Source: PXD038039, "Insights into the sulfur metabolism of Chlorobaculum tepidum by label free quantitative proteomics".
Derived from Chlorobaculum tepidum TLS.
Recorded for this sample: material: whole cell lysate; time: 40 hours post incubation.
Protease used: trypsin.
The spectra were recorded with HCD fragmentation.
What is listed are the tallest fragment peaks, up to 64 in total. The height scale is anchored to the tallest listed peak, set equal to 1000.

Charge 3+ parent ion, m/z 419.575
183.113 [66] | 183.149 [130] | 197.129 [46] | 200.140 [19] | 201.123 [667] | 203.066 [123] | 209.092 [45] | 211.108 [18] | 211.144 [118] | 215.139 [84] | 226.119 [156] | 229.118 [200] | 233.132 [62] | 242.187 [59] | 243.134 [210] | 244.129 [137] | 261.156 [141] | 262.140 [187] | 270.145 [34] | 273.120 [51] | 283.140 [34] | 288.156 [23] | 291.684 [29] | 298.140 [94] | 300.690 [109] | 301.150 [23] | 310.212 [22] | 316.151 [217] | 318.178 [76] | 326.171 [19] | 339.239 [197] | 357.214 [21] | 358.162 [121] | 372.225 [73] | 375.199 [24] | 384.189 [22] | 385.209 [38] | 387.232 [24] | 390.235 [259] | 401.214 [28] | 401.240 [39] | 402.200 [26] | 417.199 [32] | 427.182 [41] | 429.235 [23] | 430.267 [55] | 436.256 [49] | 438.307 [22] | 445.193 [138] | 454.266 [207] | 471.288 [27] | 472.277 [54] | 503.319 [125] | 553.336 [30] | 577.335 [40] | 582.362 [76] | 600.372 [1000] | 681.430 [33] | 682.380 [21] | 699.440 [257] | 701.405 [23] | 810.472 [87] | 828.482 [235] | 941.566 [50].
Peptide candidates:
- LSDIEVPLKDK: 0.99
Modifications: none
Elemental formula: C56H97N13O19
Backbone bonds with an ion: 8 of 10
Stretches of unproven order: L1-S2, D10-K11
Identified fragments: 262.140 -> y(2) +DK, 390.235 -> y(3) +K, 503.319 -> y(4) +L, 600.372 -> y(5) +P, 300.690 -> y(5)²⁺, 699.440 -> y(6) +V, 828.482 -> y(7) +E, 941.566 -> y(8) +I, 471.288 -> y(8)²⁺, 201.123 -> b(2) +LS, 316.151 -> b(3) +D, 429.235 -> b(4) +I, 244.129 -> y(2)-H2O, 372.225 -> y(3)-H2O, 582.362 -> y(5)-H2O, 291.684 -> y(5)-H2O²⁺, 681.430 -> y(6)-H2O, 810.472 -> y(7)-H2O, 183.113 -> b(2)-H2O, 298.140 -> b(3)-H2O, 288.156 -> a(3), 401.240 -> a(4), 183.149 -> int(PL-CO), 197.129 -> int(VP), 203.066 -> int(SD), 211.144 -> int(PL), 215.139 -> int(IE-CO), 229.118 -> int(DI), 242.187 -> int(LK), 243.134 -> int(IE), 310.212 -> int(VPL), 326.171 -> int(EVP), 339.239 -> int(PLK), 357.214 -> int(LKD), 358.162 -> int(DIE), 438.307 -> int(VPLK), 445.193 -> int(SDIE), 454.266 -> int(PLKD)